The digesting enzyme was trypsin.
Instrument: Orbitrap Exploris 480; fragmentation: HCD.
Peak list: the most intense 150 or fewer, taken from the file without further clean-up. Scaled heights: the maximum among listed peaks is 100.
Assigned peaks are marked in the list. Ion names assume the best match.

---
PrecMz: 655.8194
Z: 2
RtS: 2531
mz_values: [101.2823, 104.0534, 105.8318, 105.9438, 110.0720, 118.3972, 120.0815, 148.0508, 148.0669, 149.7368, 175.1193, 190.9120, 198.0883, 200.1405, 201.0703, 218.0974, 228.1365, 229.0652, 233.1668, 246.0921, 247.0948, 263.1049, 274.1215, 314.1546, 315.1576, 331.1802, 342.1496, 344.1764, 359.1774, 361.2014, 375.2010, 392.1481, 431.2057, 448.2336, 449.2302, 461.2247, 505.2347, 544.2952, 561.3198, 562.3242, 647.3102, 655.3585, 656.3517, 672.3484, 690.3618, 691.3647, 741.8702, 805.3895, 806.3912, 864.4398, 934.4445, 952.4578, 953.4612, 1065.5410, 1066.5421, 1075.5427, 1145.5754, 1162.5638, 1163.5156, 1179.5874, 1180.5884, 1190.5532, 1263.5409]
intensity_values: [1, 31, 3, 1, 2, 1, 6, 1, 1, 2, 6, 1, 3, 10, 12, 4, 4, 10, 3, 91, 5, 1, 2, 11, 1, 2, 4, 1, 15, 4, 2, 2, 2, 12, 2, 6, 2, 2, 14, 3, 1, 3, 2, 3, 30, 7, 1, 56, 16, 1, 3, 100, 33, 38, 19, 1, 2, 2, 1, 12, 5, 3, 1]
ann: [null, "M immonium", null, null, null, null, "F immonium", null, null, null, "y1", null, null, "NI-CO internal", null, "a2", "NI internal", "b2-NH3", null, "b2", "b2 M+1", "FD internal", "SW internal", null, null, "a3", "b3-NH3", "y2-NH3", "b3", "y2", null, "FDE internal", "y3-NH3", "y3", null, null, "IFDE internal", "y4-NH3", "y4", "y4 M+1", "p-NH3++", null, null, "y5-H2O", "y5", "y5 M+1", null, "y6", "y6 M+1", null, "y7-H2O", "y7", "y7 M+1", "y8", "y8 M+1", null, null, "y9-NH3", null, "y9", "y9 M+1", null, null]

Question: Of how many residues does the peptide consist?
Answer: It contains 10 residues.

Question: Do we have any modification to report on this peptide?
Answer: No, none to report.

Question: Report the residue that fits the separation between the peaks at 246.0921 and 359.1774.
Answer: Difference 113.0853, in line with leucine or isoleucine (L/I) (residue mass 113.0841).

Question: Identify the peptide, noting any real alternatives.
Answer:
1) MNIFDELSWR	99%

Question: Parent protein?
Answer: Tyrosine--tRNA ligase (tyrS, A0A4P6HU74, Solidesulfovibrio carbinolicus), residues 1 to 10.